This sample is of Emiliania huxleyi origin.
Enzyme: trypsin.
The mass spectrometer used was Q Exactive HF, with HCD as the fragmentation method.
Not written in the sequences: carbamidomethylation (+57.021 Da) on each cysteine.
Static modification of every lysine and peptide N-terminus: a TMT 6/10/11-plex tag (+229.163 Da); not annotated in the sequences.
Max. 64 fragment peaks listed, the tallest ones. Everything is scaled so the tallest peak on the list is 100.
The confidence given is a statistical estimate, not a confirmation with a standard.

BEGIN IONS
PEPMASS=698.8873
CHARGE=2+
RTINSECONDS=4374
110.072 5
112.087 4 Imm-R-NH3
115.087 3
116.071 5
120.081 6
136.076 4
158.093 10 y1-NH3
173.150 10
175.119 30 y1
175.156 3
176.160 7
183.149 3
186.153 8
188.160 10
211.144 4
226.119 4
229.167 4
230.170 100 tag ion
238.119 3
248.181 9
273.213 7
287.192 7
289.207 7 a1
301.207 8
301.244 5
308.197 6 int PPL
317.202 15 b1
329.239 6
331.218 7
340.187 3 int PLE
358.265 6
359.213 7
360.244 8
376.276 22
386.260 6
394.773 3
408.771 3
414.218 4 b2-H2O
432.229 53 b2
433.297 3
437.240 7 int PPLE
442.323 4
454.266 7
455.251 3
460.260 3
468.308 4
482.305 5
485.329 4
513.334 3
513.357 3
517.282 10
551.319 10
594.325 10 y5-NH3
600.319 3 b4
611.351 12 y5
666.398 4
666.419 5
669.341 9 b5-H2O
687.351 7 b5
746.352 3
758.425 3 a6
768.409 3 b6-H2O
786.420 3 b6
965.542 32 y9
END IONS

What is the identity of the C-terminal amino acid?
Arginine, R.

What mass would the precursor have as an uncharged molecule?
First m/z − 1.00728, then × 2: 1395.760 Da.

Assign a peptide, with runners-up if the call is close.
1. SDPASVPPLER [firm, 99%]